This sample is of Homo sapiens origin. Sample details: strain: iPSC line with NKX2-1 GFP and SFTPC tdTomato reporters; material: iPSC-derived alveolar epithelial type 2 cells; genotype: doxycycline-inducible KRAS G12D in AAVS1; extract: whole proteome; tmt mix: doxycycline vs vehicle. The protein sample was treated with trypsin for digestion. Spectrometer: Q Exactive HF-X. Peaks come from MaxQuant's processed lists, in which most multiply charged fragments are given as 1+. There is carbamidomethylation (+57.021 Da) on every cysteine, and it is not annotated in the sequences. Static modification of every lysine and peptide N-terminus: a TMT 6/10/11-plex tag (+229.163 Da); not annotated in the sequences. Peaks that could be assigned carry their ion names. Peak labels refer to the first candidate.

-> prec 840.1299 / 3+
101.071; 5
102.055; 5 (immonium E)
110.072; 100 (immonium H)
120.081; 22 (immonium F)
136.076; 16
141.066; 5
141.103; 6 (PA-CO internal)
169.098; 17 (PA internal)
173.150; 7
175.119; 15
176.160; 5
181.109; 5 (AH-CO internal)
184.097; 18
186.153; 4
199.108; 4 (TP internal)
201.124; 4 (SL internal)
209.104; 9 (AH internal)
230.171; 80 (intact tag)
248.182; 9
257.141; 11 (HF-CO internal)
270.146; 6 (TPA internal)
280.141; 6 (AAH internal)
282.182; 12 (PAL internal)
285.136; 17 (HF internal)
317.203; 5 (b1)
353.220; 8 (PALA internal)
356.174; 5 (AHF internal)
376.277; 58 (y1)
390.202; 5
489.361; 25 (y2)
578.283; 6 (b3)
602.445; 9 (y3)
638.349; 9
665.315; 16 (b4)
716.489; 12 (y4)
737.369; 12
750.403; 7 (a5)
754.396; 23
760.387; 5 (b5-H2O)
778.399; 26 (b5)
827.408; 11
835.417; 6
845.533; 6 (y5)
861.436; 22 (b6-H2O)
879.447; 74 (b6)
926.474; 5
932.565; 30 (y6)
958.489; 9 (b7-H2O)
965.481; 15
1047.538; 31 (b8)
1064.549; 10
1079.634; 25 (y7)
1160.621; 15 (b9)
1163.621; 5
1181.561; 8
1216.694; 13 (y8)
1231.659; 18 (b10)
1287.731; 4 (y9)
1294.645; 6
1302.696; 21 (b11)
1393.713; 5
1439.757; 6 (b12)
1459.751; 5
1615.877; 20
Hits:
#1 STCSLTPALAAHFSENLIK (99%)
Mods: only the fixed ones; Molecular formula: C106[13C]8H186N26[15N]2O33S; Cleavages seen: 16 of 18; Source protein: WW domain-containing adapter protein with coiled-coil (WAC, Q9BTA9); Organism: Homo sapiens